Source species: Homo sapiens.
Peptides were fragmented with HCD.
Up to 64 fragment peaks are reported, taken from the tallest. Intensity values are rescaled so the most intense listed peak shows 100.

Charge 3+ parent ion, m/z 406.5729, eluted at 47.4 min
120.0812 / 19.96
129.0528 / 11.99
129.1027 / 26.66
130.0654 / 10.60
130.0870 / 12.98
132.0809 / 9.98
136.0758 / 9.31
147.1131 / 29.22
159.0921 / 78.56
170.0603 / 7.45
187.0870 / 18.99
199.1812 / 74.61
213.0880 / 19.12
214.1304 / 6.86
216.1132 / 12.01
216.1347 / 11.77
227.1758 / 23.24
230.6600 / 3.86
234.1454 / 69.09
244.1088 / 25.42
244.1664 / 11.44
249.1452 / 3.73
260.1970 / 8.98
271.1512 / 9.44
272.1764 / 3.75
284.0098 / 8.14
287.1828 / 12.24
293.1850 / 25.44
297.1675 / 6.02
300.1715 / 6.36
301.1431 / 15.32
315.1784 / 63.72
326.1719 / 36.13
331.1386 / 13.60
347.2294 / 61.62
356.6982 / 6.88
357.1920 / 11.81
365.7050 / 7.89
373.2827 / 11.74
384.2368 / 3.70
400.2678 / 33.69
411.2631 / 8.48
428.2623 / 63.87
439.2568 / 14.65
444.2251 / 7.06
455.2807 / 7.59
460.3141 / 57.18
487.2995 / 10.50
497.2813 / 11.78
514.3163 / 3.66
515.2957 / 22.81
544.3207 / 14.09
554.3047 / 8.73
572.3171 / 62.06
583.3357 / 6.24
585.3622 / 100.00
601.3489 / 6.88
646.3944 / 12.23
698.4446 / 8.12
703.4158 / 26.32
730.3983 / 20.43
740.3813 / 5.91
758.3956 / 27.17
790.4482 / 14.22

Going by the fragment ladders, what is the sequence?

With m/z 406.5729 and charge 3+, the precursor has a neutral mass of 1216.697 Da.

Starting from water plus a proton (19.018), the y series reads from the C-terminus:
y1 147.1131: +128.0953 = K
y2 234.1454: +87.0323 = S
y3 347.2294: +113.0840 = L/I
y4 460.3141: +113.0847 = L/I
y5 646.3944: +186.0803 = W
y6 703.4158: +57.0214 = G
y7 790.4482: +87.0324 = S
MH+ minus the last y ion: 427.26 = a stretch of undetermined residues

b ladder, starting at 1.007 for a proton, read from the N-terminus:
b2 214.1304: +213.1231 = a gap that fits G + R, or N + V (order open)
b3 315.1784: +101.0480 = T
b4 428.2623: +113.0839 = L/I
b5 515.2957: +87.0334 = S
b6 572.3171: +57.0214 = G
b7 758.3956: +186.0785 = W

So far the sequence reads <213.1231>TLSGWLLSK, with masses in place of the unread parts. Leu and Ile weigh the same, so both are written L.

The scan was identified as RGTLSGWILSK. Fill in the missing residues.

RG weighs 213.123, for the gap of 213.1231.
Peptide mass: 1216.693 Da (calculated).

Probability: 99%
Annotated peaks: {"y1-H2O": 129.1027, "y1-NH3": 130.0870, "y1": 147.1131, "imm. W": 159.0921, "int IL-CO": 199.1812, "b2": 214.1304, "int GW-CO": 216.1132, "y2-H2O": 216.1347, "int IL": 227.1758, "y4^2": 230.6600, "y2": 234.1454, "int GW": 244.1088, "b5-H2O^2": 249.1452, "int WI-CO": 272.1764, "a3": 287.1828, "b3-H2O": 297.1675, "int WI": 300.1715, "b3": 315.1784, "int SGW": 331.1386, "y3": 347.2294, "int GWI": 357.1920, "a4": 400.2678, "b4": 428.2623, "int LSGW": 444.2251, "y4": 460.3141, "a5": 487.2995, "b5-H2O": 497.2813, "b5": 515.2957, "a6": 544.3207, "b6-H2O": 554.3047, "b6": 572.3171, "y5": 646.3944, "y6": 703.4158, "a7": 730.3983, "b7-H2O": 740.3813, "b7": 758.3956, "y7": 790.4482}